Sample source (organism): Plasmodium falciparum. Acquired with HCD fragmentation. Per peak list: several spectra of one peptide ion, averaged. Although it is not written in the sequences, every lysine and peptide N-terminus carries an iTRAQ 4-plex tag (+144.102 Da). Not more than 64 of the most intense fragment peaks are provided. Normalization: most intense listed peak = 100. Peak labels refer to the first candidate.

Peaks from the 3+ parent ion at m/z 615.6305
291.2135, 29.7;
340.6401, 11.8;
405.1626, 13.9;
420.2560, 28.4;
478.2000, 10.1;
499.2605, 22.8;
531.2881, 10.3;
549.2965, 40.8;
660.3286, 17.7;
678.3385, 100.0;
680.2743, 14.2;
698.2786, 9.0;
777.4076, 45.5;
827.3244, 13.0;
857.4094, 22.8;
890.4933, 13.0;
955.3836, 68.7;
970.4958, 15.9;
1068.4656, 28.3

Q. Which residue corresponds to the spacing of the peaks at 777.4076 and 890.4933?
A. The spacing comes out at 113.0857. That corresponds to leucine or isoleucine (L/I), residue mass 113.0841.

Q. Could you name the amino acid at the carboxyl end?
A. Lysine, written K.

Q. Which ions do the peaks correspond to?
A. y4 at 678.3385; b7 at 955.3836; y5 at 777.4076; y3 at 549.2965; y1 at 291.2135; y2 at 420.2560; b8 at 1068.4656; b4-H3PO4 at 499.2605; b7-H3PO4 at 857.4094; y4-H2O at 660.3286; b8-H3PO4 at 970.4958; b5-H2O at 680.2743; b6 at 827.3244; y6 at 890.4933; y3-H2O at 531.2881; b5 at 698.2786

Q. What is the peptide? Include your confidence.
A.
1. EGS(+79.97)VTEQLVEEEK (95%)